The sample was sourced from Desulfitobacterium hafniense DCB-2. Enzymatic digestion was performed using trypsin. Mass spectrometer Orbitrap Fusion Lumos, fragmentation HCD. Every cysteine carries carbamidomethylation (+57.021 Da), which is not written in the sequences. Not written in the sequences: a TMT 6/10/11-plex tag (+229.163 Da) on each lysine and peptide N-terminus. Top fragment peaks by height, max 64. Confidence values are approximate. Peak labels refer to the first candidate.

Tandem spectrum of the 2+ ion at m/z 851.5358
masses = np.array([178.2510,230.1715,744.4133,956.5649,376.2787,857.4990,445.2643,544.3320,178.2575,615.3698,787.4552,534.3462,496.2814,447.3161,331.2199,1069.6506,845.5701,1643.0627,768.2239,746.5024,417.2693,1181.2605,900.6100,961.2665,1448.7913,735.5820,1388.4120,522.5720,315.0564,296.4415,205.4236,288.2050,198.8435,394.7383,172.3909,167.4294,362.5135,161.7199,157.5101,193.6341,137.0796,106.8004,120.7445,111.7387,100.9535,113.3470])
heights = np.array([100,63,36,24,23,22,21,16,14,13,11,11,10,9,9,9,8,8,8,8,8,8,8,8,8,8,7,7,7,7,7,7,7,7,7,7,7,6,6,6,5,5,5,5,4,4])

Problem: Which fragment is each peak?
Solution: 376.2787 is y1, 447.3161 is y2, 534.3462 is y3, 746.5024 is y5, 845.5701 is y6, 445.2643 is b3, 544.3320 is b4, 615.3698 is b5, 744.4133 is b6, 857.4990 is b7, 956.5649 is b8, 1069.6506 is b9, 417.2693 is a3, 230.1715 is intact tag

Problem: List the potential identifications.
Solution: SGAVAEIVIVSAK (99%)